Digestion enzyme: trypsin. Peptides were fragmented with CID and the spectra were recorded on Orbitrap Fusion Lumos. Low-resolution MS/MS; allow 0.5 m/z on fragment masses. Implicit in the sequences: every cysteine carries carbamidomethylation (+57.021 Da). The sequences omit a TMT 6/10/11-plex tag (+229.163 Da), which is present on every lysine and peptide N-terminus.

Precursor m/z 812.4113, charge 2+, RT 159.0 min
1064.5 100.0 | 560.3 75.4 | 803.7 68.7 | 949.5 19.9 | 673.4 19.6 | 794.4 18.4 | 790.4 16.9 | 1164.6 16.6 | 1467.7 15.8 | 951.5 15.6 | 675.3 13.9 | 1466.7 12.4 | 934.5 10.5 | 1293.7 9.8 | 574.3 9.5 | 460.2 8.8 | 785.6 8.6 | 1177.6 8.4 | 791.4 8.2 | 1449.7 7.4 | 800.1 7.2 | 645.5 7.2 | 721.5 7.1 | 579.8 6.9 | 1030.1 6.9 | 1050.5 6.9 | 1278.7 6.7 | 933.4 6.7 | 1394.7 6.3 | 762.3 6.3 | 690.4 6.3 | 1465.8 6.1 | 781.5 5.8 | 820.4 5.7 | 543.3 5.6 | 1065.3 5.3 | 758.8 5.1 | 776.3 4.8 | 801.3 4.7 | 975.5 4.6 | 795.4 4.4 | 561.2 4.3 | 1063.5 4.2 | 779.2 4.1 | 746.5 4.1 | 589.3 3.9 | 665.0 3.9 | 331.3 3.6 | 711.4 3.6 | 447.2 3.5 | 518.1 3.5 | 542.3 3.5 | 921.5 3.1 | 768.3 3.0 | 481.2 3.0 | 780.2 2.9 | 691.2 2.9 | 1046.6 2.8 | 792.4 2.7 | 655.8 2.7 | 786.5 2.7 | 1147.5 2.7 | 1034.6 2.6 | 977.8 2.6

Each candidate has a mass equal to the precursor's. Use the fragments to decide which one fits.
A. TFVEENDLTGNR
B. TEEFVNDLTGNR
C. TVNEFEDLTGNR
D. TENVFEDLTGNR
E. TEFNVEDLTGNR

TENVFEDLTGNR, choice D. b and y ions that find a matching peak: 10 for A, 14 for B, 13 for C, 17 for D and 14 for E.

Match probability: 0.99
Marked peaks: 331.3 = b1; 447.2 = y4; 460.2 = b2; 542.3 = y5-H2O; 543.3 = y5-NH3; 560.3 = y5; 561.2 = y5 M+1; 574.3 = b3; 645.5 = a4; 673.4 = b4; 675.3 = y6; 803.7 = precursor-H2O 2+; 820.4 = b5; 921.5 = a6; 933.4 = y8-H2O; 934.5 = y8-NH3; 949.5 = b6; 951.5 = y8; 1046.6 = b7-H2O; 1050.5 = y9; 1064.5 = b7; 1147.5 = y10-NH3; 1164.6 = y10; 1177.6 = b8; 1278.7 = b9; 1293.7 = y11; 1449.7 = b11